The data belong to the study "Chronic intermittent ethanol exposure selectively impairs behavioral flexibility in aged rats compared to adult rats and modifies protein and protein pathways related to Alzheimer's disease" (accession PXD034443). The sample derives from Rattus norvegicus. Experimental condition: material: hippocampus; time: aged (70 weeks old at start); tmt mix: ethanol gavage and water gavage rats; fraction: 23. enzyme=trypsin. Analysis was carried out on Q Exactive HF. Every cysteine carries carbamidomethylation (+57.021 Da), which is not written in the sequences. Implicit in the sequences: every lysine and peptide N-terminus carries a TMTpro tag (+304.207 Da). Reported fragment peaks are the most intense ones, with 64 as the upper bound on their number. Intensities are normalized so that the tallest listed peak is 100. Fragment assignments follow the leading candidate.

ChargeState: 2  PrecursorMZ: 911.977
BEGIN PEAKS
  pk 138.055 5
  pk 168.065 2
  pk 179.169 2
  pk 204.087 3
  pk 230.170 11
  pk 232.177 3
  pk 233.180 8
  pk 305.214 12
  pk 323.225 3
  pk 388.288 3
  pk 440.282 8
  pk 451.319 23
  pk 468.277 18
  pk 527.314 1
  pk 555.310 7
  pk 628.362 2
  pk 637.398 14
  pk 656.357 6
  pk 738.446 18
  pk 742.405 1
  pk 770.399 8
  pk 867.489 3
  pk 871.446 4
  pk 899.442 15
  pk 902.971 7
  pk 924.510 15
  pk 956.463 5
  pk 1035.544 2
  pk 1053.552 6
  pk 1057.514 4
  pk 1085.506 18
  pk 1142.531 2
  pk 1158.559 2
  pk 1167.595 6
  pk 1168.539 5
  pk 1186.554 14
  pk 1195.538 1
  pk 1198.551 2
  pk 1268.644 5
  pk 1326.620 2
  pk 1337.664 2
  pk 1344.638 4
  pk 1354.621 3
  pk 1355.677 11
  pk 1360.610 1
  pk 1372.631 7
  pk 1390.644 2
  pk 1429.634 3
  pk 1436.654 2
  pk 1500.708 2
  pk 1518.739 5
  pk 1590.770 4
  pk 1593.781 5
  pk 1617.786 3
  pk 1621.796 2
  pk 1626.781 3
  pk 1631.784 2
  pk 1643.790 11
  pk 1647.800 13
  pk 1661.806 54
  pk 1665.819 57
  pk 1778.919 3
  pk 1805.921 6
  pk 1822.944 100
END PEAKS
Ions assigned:
- prec, 1822.94
- y1, 451.32
- b7, 1085.51
- y3, 738.45
- b1, 468.28
- b5, 899.44
- y5, 924.51
- y2, 637.40
- b8, 1186.55
- intact tag, 305.21
- y9, 1355.68
- b4, 770.40
- a1, 440.28
- b2, 555.31
- prec-H2O++, 902.97
- b9, 1372.63
- y6, 1053.55
- y7, 1167.60
- b3, 656.36
- b6, 956.46
- y8, 1268.64
- b8-H2O, 1168.54
- a7, 1057.51
- a5, 871.45
- a9, 1344.64
- y4, 867.49
- b9-H2O, 1354.62
- y9-H2O, 1337.66
- y6-H2O, 1035.54
- a3, 628.36
- a8, 1158.56
- a4, 742.41
- a2, 527.31
Shortlist:
1) YSTNEGETWK (99%)
PTMs: only the fixed ones
Molecular formula: C69[13C]14H125N15[15N]4O26
Monoisotopic mass: 1821.9394 Da
Matched intensity: 61%
Bonds covered: 9 of 9
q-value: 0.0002
Protein: Sortilin-related receptor (Sorl1, P0DSP1)
Protein positions: 563-572
Neutral mass: 1821.939 Da